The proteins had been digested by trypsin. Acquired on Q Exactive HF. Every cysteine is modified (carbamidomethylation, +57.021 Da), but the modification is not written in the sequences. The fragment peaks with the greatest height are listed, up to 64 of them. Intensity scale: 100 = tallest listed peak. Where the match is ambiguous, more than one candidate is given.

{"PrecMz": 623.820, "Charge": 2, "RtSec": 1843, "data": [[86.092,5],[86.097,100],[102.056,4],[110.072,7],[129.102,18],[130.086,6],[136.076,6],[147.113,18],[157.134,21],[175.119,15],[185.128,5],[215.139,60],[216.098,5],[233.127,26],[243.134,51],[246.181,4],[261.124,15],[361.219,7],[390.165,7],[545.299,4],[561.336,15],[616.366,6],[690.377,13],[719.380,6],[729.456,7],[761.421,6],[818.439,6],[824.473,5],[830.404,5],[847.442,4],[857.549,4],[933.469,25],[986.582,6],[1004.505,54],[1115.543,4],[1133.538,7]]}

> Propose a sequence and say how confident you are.
IEAN[Deamidated]GAESISVR (confidence 0.99)

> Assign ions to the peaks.
86.097 = immonium L/I, 102.056 = immonium E, 175.119 = y1, 215.139 = a2, 243.134 = b2, 361.219 = y3, 561.336 = y5, 690.377 = y6, 761.421 = y7, 818.439 = y8, 933.469 = y9, 1004.505 = y10, 1115.543 = y11-H2O, 1133.538 = y11

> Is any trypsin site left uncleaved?
No, none.

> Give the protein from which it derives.
Homoserine dehydrogenase (PWF71_10095, A0AAJ5SJR3, Microbacterium maritypicum), residues 256 to 267 (other genes whose proteins hold it: 2).

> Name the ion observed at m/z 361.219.
The m/z 361.219 peak is y3, meaning the last 3 residues (SVR), charge 1+.

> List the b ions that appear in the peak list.
b2.